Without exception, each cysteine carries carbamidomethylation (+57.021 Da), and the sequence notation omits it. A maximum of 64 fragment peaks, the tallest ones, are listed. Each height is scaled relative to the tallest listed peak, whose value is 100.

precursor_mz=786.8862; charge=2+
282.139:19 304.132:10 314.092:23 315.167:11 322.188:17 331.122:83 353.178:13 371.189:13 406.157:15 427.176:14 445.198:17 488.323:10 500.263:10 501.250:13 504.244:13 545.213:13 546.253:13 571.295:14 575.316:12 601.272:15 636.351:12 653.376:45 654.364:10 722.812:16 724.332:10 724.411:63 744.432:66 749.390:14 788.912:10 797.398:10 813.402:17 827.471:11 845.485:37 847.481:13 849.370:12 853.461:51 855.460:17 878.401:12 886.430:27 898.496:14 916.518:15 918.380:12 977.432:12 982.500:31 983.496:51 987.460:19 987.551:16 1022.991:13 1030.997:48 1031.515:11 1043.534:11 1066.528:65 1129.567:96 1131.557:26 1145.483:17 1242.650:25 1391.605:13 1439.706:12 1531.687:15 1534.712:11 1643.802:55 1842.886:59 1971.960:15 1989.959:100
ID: SNELFEEAFAIFR (99%)
Elemental formula: C73H105N17O22
Explained intensity: 30%
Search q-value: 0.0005
Order taken from the database: S1-E3, F9-I11, F12-R13
Identified fragments: 322.19 y2 | 331.12 b3 | 427.18 b4-NH3 | 504.24 int. NELF | 636.35 y5-NH3 | 653.38 y5 | 724.41 y6 | 849.37 b7 | 853.46 y7 | 982.50 y8 | 1129.57 y9 | 1242.65 y10

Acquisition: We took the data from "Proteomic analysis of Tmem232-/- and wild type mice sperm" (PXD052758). The sample was sourced from Mus musculus. The sample: material: sperm from caudal epididymis; time: 8 weeks old; multiplexed genotypes: Tmem232 knockout and wild type. The enzyme used for digestion was trypsin. Instrument used: timsTOF Pro. The software merged each recognised isotope cluster into one peak at charge 1.